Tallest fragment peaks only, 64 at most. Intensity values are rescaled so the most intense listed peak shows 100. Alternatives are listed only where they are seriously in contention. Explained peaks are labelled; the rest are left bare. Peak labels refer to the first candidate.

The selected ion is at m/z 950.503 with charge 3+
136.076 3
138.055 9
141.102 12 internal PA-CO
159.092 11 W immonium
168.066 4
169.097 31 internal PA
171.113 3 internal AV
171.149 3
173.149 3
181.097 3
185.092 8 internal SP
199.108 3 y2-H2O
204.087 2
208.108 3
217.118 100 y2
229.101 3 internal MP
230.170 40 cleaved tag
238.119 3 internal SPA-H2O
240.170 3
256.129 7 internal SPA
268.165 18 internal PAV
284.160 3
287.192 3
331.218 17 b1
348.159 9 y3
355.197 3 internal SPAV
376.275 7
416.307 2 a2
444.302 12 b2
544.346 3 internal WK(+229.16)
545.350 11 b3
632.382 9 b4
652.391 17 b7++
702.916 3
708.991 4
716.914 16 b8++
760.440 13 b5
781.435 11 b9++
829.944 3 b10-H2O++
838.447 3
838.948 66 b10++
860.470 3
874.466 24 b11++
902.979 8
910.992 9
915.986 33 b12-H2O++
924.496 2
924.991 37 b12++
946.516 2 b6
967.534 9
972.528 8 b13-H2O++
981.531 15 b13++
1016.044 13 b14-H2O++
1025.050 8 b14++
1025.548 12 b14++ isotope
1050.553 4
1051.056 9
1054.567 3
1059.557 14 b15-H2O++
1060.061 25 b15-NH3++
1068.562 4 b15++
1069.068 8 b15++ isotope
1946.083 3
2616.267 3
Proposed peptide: (+229.16)-TITSQWK(+229.16)EEDATLSSPAVVMPT
Posterior probability: 0.99
Competing matches: none in contention
Chemical formula: C120[13C]8H207N27[15N]2O41S | Calculated monoisotopic mass: 2848.4934 Da | Intensity explained: 85% | Cleavages seen: 17 of 21 | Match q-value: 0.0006 | Protein match: Methylmalonate-semialdehyde/malonate-semialdehyde dehydrogenase [acylating], mitochondrial (Aldh6a1, Q9EQ20) | Protein positions: 511-532 | Measured neutral mass: 2848.487 Da | Termini: one end was not made by the enzyme | Order not fixed by the main ion series: P16-V19, P21-T22

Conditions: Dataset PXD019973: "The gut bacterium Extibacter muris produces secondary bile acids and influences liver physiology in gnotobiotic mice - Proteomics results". Species of origin: Mus musculus. Sample details: material: liver. The peptides come from proteins digested with trypsin. The peptides were measured on Q Exactive HF.